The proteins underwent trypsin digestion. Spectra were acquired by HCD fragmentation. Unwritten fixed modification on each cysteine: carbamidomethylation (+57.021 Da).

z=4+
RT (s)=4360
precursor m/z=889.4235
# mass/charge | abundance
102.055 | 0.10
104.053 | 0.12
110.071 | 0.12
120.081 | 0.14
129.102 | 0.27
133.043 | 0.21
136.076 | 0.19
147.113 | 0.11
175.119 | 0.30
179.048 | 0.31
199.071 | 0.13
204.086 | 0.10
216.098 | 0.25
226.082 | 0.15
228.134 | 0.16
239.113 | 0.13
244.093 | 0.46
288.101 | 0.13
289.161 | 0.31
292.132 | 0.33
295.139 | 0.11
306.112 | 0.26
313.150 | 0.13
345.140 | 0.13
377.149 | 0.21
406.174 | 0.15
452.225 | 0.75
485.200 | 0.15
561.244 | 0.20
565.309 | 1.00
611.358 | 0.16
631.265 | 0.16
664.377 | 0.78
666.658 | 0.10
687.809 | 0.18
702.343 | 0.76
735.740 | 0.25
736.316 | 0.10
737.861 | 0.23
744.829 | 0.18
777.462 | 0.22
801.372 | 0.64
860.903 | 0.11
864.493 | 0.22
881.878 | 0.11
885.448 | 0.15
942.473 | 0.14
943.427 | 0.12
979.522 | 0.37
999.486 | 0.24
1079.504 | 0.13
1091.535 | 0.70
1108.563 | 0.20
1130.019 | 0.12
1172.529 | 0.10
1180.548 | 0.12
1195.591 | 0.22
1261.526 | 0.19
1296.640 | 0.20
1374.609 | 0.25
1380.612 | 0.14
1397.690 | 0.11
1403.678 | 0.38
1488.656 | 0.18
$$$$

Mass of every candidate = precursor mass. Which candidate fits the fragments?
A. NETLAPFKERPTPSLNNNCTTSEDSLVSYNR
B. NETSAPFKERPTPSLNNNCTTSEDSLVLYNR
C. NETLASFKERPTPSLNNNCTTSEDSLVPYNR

The answer is B, NETSAPFKERPTPSLNNNCTTSEDSLVLYNR. Count the b and y ions that match: 5 for A, 21 for B and 5 for C.

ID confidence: near certain, 99%
Peak labels: 102.06: Imm-E, 120.08: Imm-F, 133.04: Imm-C(cam), 136.08: Imm-Y, 175.12: y1, 216.10: a2, 226.08: b2-H2O, 228.13: internal-LN, 244.09: b2, 289.16: y2, 345.14: b3, 452.23: y3, 485.20: b5-H2O, 565.31: y4, 664.38: y5, 666.66: b18 3+, 777.46: y6, 864.49: y7, 885.45: b16 2+, 942.47: b17 2+, 979.52: y8, 999.49: b18 2+, 1079.50: b19 2+, 1091.54: y9-NH3, 1108.56: y9, 1130.02: b20 2+, 1180.55: b21 2+, 1195.59: y10, 1296.64: y11, 1380.61: b25-H2O 2+, 1397.69: y12